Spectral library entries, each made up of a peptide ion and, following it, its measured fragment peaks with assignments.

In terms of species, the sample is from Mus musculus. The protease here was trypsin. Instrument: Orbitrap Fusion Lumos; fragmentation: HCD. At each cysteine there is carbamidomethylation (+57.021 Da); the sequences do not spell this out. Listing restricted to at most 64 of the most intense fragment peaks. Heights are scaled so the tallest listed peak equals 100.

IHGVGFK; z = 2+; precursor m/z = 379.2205
<pre>
- (322.679, 100) = y6^2
- (531.325, 80)
- (507.293, 56) = y5
- (460.288, 44)
- (183.113, 42)
- (359.240, 40)
- (201.123, 40)
- (175.119, 35)
- (129.102, 32) = y1-18
- (251.150, 30) = b2
- (147.113, 30) = y1
- (166.061, 30)
- (645.409, 26)
- (644.352, 20) = y6
- (130.086, 18) = y1-17
- (487.337, 18)
- (234.124, 16)
- (288.203, 15)
- (498.243, 14)
- (470.251, 14)
- (223.155, 13) = a2
- (351.202, 13) = y3
- (513.315, 11)
- (173.092, 10)
- (522.304, 10)
- (120.081, 10) = imm F
- (416.302, 10)
- (195.088, 8)
- (145.097, 8)
- (314.202, 8)
- (214.118, 7) = int GVG
- (226.118, 7)
- (370.726, 7)
- (294.185, 7)
- (627.389, 7)
- (330.183, 7)
- (333.193, 7) = y3-18
- (271.177, 7)
- (211.107, 6)
- (361.701, 6)
- (371.219, 6)
- (362.210, 6)
- (365.184, 6)
- (308.171, 6) = b3
- (588.382, 5)
- (303.213, 5)
- (257.161, 5)
- (294.695, 5)
- (197.129, 5)
- (131.081, 4)
- (178.134, 4)
- (258.145, 4)
- (464.260, 4) = b5
- (158.092, 4)
- (177.103, 4)
- (229.118, 4)
- (254.114, 4)
- (630.388, 4)
- (155.082, 4)
- (546.298, 4)
- (450.274, 4) = y4
- (473.307, 4)
- (282.144, 4)
- (244.171, 3)
</pre>
Match confidence: 99%

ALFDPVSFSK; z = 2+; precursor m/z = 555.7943
<pre>
- (175.119, 100)
- (269.186, 79)
- (157.134, 76) = a2
- (664.368, 75) = y6
- (926.461, 68) = y8
- (271.176, 66)
- (384.261, 56)
- (185.128, 37) = b2
- (779.390, 29) = y7
- (120.081, 25) = imm F
- (233.163, 24)
- (332.687, 23) = y6^2
- (382.269, 21)
- (538.372, 21)
- (849.454, 15)
- (178.257, 12)
- (261.160, 11)
- (468.246, 11) = y4
- (475.263, 11)
- (139.101, 9)
- (288.202, 9)
- (178.275, 9)
- (139.090, 9)
- (227.176, 9)
- (158.093, 8)
- (263.102, 8)
- (235.106, 8)
- (474.253, 8)
- (523.375, 7)
- (794.395, 7)
- (157.122, 6)
- (234.171, 6)
- (175.103, 6)
- (199.180, 6)
- (693.339, 6)
- (282.464, 5)
- (276.258, 5)
- (147.113, 5) = y1
- (234.146, 5) = y2
- (162.785, 5)
- (185.642, 5)
</pre>
Match confidence: 99%